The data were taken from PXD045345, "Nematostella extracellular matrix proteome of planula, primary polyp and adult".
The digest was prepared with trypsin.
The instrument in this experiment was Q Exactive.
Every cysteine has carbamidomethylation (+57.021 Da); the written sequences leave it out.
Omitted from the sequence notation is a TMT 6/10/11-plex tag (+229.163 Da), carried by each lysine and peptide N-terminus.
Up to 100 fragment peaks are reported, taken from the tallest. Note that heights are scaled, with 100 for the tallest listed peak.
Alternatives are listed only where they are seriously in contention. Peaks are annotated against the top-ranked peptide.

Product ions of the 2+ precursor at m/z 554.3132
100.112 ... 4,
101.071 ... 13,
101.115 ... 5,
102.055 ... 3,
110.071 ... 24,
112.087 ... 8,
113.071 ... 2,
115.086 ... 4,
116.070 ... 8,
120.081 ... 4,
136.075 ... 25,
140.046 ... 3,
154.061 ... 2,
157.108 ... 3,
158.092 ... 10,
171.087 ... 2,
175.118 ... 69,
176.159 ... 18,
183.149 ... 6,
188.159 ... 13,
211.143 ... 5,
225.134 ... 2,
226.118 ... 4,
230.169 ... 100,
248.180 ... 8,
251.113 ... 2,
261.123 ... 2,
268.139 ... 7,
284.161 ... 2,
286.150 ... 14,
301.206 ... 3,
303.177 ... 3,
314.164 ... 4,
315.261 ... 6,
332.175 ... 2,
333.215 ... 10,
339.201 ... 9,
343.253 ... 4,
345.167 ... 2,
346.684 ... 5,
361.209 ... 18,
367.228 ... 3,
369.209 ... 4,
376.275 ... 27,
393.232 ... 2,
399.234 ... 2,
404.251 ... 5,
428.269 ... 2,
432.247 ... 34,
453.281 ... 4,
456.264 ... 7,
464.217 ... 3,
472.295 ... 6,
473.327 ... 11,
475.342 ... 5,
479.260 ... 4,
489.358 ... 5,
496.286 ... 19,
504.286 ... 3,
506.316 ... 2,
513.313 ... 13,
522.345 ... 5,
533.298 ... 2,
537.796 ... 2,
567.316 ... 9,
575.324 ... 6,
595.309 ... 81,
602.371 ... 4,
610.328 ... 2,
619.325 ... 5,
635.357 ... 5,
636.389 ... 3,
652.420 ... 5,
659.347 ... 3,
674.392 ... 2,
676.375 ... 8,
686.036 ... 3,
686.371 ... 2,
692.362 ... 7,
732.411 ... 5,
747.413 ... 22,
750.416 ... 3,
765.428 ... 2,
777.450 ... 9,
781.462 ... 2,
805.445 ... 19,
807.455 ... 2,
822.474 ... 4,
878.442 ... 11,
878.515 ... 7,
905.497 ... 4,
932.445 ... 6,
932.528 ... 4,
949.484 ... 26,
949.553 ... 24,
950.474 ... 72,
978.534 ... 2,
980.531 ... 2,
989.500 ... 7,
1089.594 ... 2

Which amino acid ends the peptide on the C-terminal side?
Arginine (R).

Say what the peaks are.
y1 = 175.118, y2 = 303.177, y4 = 513.313, y5 = 676.375, y6 = 747.413, b1 = 361.209, b2 = 432.247, b3 = 595.309, b4 = 692.362, b5 = 805.445, y1-H2O = 157.108, y1-NH3 = 158.092, y2-NH3 = 286.150, y3-NH3 = 399.234, y4-NH3 = 496.286, y5-NH3 = 659.347, a1 = 333.215, a2 = 404.251, a3 = 567.316, a5 = 777.450, internal PLQ = 339.201, imm Q = 101.071, imm R-NH3 = 112.087, imm Y = 136.075, cleaved tag = 230.169

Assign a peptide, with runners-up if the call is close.
  MAYPLQR | 99%

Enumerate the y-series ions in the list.
y1, y2, y4, y5 and y6.